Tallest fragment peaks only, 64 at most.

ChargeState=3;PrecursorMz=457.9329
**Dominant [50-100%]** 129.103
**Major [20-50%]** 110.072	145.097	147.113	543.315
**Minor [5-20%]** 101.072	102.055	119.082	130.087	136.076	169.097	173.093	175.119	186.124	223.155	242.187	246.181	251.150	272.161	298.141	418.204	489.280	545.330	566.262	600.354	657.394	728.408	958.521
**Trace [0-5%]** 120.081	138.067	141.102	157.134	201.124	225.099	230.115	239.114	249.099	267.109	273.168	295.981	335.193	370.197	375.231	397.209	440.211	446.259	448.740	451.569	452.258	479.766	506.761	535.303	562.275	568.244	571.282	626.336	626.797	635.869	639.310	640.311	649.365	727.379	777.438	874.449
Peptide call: TAIKTEGKPAEVK
Match confidence: 99%
Could also be: nothing close
PTMs: none; Calculated mass: 1370.7769 Da; Error: -0.0 ppm; Explained intensity: 53%; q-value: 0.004; Source protein: Microtubule-associated protein 4 (MAP4, P27816); Location: 835-847; Species: Homo sapiens; Observed mass: 1370.777 Da; Cleavage: one end was not made by the enzyme
Ion assignments: immonium E at 102.055, y1-H2O at 129.103, y1-NH3 at 130.087, a2 at 145.097, y1 at 147.113, b2 at 173.093, y2 at 246.181, y5^2+ at 272.161, internal-PAE at 298.141, internal-PAEV at 397.209, y4 at 446.259, prec-NH3^3+ at 452.258, y9^2+ at 479.766, y10-NH3^2+ at 535.303, y5 at 543.315, y11^2+ at 600.354, y12^2+ at 635.869, y9 at 958.521

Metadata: The study's record names Homo sapiens and Mus musculus. Proteolytic enzyme: trypsin. Note that the instrument was Q Exactive.